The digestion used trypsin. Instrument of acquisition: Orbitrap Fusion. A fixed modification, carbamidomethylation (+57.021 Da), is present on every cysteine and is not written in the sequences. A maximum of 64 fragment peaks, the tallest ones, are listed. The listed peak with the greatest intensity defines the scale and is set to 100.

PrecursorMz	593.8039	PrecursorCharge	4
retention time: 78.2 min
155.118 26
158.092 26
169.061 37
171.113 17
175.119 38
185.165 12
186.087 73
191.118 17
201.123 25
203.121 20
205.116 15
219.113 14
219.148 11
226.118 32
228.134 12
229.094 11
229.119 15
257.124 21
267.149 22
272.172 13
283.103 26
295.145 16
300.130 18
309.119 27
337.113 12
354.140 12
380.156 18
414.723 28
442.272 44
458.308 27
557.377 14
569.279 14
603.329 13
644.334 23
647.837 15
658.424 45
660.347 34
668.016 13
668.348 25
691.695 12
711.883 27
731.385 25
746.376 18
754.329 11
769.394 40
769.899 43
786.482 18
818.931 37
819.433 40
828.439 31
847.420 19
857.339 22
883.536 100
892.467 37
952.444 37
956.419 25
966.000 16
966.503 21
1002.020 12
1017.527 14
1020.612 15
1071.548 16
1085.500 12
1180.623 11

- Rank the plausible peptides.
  {"ANNAAFFVDKNCHPQTVAVIR": "99%"}

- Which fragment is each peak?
  883.536 [y8] | 186.087 [b2] | 658.424 [y6] | 442.272 [y8^2+] | 769.899 [y13^2+ isotope] | 819.433 [y14^2+ isotope] | 769.394 [y13^2+] | 175.119 [y1] | 892.467 [y15^2+] | 818.931 [y14^2+] | 169.061 [b2-NH3] | 226.118 [int PQ] | 711.883 [y12^2+] | 458.308 [y4] | 158.092 [a2] | 283.103 [b3-NH3] | 201.123 [int TV] | 668.348 [y17^3+ isotope] | 644.334 [y16^3+] | 267.149 [int FF-CO] | 966.503 [y16^2+ isotope] | 257.124 [int NAA] | 300.130 [b3] | 786.482 [y7] | 191.118 [int AF-CO] | 171.113 [int VA] | 295.145 [int FF] | 966.000 [y16^2+] | 647.837 [y11^2+] | 557.377 [y5] | 219.113 [int AF] | 668.016 [y17^3+] | 354.140 [b4-NH3] | 691.695 [y18^3+] | 229.094 [int NN] | 1180.623 [y10]